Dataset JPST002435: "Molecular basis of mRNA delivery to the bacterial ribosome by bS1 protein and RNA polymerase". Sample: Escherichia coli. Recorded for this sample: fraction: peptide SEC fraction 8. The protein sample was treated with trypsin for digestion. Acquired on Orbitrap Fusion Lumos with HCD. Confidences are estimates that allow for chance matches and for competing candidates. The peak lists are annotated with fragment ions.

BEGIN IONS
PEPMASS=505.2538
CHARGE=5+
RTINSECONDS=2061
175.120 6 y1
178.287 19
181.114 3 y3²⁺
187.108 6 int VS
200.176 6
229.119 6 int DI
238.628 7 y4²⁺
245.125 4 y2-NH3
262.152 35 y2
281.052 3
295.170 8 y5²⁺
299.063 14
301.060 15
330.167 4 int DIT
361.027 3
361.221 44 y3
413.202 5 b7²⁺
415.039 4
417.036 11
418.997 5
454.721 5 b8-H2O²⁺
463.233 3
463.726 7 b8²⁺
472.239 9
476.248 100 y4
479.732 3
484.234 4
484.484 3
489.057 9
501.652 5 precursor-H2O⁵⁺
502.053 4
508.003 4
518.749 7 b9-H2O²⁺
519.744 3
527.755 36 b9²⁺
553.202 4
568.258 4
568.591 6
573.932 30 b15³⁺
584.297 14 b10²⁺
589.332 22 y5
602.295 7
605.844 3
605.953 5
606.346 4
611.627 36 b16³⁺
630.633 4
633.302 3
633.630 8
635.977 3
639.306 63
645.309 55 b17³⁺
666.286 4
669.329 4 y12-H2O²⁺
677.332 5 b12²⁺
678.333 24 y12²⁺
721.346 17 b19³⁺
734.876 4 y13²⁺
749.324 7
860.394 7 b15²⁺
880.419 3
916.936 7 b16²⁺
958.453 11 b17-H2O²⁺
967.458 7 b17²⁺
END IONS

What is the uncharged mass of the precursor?
2521.233 Da, the result of (m/z minus 1.00728) times 5.

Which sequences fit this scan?
#1 KLEEHGMTQLGENHDITLDVSR, 0.99

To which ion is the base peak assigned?
It is y4 at m/z 476.248: the last 4 residues (DVSR), charge 1+.

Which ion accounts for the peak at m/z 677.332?
m/z: 677.332 | Ion: b12²⁺ | Description: the first 12 residues (KLEEHGMTQLGE), charge 2+